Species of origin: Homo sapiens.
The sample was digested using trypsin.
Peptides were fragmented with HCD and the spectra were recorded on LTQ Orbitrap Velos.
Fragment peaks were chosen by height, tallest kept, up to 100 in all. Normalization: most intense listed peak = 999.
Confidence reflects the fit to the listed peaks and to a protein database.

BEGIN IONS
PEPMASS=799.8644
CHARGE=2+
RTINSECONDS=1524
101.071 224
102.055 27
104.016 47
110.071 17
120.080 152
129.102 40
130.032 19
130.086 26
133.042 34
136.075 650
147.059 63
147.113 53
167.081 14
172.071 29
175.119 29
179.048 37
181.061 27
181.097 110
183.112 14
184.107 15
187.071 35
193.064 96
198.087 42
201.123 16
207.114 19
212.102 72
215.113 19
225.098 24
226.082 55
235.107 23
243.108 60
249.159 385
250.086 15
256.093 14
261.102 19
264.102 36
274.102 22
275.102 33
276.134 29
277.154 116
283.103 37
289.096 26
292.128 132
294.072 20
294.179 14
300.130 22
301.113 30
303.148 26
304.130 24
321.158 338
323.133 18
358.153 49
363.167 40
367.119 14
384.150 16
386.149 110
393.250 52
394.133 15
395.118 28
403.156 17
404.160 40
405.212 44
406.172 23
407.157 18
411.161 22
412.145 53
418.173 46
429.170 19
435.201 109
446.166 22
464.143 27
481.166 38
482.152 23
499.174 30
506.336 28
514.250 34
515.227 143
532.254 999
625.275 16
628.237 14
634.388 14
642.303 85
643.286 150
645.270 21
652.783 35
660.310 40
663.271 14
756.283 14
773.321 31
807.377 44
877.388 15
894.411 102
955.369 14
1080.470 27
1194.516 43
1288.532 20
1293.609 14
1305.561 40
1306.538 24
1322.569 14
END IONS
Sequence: IYQNGESFQPNC[Propionamide]K
Conf.: 90%
Runners-up: none found
Molecular formula: C69H103N19O23S; Calculated mass: 1597.7195 Da; Mass error: -3.3 ppm; Intensity explained: 75%; Cleavages seen: 10 of 12; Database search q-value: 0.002; Source protein: CCN family member 1 (CCN1, O00622); Residues: 106-118; Measured neutral mass: 1597.714 Da
Identified fragments: 147.113 = y1 | 321.158 = y2 | 435.201 = y3 | 532.254 = y4 | 660.310 = y5 | 807.377 = y6 | 894.411 = y7 | 1080.470 = y9 | 1194.516 = y10 | 1322.569 = y11 | 277.154 = b2 | 405.212 = b3 | 129.102 = y1-H2O | 130.086 = y1-NH3 | 303.148 = y2-H2O | 304.130 = y2-NH3 | 418.173 = y3-NH3 | 515.227 = y4-NH3 | 643.286 = y5-NH3 | 877.388 = y7-NH3 | 1305.561 = y11-NH3 | 652.783 = y11-H2O(2+) | 249.159 = a2 | 172.071 = internal NG | 184.107 = internal PN-CO | 187.071 = internal GE | 207.114 = internal SF-CO | 212.102 = internal PN | 215.113 = internal QN-CO | 235.107 = internal SF | 243.108 = internal QN | 256.093 = internal GES-H2O | 261.102 = internal NC[Propionamide]-CO | 274.102 = internal GES | 276.134 = internal FQ | 283.103 = internal NGE-H2O | 289.096 = internal NC[Propionamide] | 292.128 = internal YQ | 300.130 = internal QNG | 301.113 = internal NGE | 363.167 = internal SFQ | 386.149 = internal PNC[Propionamide] | 406.172 = internal YQN | 429.170 = internal QNGE | 101.071 = imm. Q | 102.055 = imm. E | 120.080 = imm. F | 136.075 = imm. Y